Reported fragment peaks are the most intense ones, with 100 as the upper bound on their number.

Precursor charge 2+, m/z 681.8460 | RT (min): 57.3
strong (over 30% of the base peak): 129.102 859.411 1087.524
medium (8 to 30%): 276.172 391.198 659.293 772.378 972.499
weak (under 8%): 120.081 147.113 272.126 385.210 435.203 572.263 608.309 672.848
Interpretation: FKDISLSHC[Carbamidomethyl]QK (99%)
Monoisotopic mass: 1361.6762 Da
Precursor error: +0.9 ppm
Explained intensity: 97%
Bond coverage: 9 of 10
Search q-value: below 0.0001
From protein: Arginine--tRNA ligase (argS, Q88CU1)
Species: Pseudomonas putida
Peak identities: 147.113 [y1], 435.203 [y3], 572.263 [y4], 659.293 [y5], 772.378 [y6], 859.411 [y7], 972.499 [y8], 1087.524 [y9], 608.309 [y10^2], 276.172 [b2], 391.198 [b3], 129.102 [y1-H2O], 672.848 [prec-H2O^2], 120.081 [immonium F]

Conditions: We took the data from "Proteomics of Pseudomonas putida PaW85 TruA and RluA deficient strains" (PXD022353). The sample comes from Pseudomonas putida KT2440. The sample: strain: PaW85 (KT2440 isogenic); material: whole cells; genotype: wild type; medium: M9 glucose + casamino acids; time: mid-log phase. Cleaved with trypsin. The instrument in this experiment was LTQ Orbitrap XL.